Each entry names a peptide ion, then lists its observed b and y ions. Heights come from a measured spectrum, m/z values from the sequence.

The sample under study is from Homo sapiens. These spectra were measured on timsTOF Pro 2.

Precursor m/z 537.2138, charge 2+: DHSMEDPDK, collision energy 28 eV
253.093  757 b2
262.140  350 y2
340.125  490 b3
359.193  999 y3
471.166  64 b4
474.219  312 y4
600.208  293 b5
603.262  280 y5
715.235  961 b6
734.303  388 y6
812.288  64 b7
821.335  948 y7
927.315  356 b8

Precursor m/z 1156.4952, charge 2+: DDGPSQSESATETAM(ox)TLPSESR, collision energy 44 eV
262.151  126 y2
385.135  90 b4
472.167  396 b5
575.278  999 y5
600.226  297 b6
687.258  180 b7
688.362  225 y6
789.410  468 y7
936.445  243 y8
1108.530  108 y10

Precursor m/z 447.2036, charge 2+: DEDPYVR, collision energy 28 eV
245.077  77 b2
274.187  141 y2
360.104  60 b3
437.251  169 y3
534.303  999 y4
649.330  143 y5
778.373  35 y6

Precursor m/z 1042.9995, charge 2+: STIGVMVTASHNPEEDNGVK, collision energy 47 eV
359.193  270 b4
417.246  999 y4
458.261  270 b5
532.273  427 y5
589.301  561 b6
661.315  112 y6
688.370  438 b7
789.417  471 b8
790.358  112 y7
860.455  584 b9
887.411  471 y8
1001.453  281 y9
1138.512  123 y10
1198.589  123 b12
1225.544  483 y11
1668.753  112 b16

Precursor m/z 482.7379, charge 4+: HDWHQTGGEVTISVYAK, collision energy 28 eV
218.150  240 y2
253.093  253 b2
352.649  258 b5^2
381.213  351 y3
403.172  124 b6^2
431.683  258 b7^2
439.172  49 b3
460.194  369 b8^2
480.282  58 y4
524.715  999 b9^2
567.314  719 y5
574.249  204 b10^2
576.231  218 b4
624.773  142 b11^2
680.398  53 y6
704.290  333 b5
774.365  107 b14^2
781.445  333 y7
805.338  160 b6
919.381  155 b8
1048.423  320 b9
1147.492  133 b10

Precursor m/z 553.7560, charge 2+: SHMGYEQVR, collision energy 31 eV
225.098  702 b2
274.187  486 y2
356.139  90 b3
402.246  459 y3
413.160  324 b4
531.289  351 y4
694.352  603 y5
705.266  189 b6
751.373  999 y6
882.414  882 y7